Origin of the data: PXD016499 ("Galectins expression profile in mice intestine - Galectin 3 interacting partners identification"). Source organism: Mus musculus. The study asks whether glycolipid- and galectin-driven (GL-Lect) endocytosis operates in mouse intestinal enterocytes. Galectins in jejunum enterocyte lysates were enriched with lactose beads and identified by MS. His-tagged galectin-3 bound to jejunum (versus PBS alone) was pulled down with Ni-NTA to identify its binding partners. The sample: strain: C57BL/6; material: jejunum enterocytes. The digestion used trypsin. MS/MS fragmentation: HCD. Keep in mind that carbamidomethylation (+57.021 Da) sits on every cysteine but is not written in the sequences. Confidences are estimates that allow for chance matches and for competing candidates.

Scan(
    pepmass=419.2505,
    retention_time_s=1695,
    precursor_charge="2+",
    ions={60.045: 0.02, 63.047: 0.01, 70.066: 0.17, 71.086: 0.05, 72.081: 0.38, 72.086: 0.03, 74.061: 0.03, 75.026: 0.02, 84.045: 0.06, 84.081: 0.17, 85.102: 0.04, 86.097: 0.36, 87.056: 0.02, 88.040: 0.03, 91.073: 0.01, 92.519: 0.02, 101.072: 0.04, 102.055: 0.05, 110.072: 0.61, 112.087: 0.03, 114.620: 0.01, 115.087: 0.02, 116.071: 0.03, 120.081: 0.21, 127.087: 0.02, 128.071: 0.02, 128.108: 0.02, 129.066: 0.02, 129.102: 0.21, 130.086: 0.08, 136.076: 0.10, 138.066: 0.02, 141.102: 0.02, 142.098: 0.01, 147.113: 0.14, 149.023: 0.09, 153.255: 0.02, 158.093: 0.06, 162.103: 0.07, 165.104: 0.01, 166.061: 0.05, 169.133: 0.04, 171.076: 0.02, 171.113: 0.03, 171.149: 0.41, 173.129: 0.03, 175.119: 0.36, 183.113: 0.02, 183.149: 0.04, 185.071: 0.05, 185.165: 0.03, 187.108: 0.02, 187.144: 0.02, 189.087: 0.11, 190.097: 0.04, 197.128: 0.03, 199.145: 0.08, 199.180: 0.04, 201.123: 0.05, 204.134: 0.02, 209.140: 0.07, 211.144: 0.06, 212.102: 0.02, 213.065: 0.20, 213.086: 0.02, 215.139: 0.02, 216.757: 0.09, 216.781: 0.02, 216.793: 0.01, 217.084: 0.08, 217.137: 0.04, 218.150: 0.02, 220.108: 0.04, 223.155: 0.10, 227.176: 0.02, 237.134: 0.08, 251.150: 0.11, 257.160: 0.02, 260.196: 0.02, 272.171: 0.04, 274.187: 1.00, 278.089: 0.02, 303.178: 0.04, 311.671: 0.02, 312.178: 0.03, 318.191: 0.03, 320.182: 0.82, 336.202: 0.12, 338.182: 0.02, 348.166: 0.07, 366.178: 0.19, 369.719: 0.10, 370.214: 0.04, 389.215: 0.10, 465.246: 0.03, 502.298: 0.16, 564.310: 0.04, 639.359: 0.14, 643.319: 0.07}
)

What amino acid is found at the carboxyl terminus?
That is arginine (R).

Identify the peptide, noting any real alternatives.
{"VVHLDVR": "99%"}

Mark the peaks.
  274.187 y2
  320.182 y5²⁺
  110.072 imm(H)
  171.149 a2
  72.081 imm(V)
  86.097 imm(L/I)
  175.119 y1
  366.178 internal-HLD
  502.298 y4
  639.359 y5
  336.202 b3
  251.150 internal-HL
  223.155 internal-HL-CO
  389.215 y3
  369.719 y6²⁺
  199.145 b2
  237.134 internal-VH
  209.140 internal-VH-CO
  158.093 y1-NH3
  564.310 b5
  465.246 internal-VHLD
  112.087 imm(R-NH3)
  88.040 imm(D)
  318.191 b3-H2O
  257.160 y2-NH3
  311.671 y5-NH3²⁺

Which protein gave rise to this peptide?
Apoptosis-inducing factor 1, mitochondrial (Aifm1, Q9Z0X1), residues 232 to 238.

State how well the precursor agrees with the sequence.
m/z (calc) = 419.2507; error = -0.5 ppm.

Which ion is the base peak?
The peak at m/z 274.187 belongs to y2, i.e. the last 2 residues (VR), charge 1+.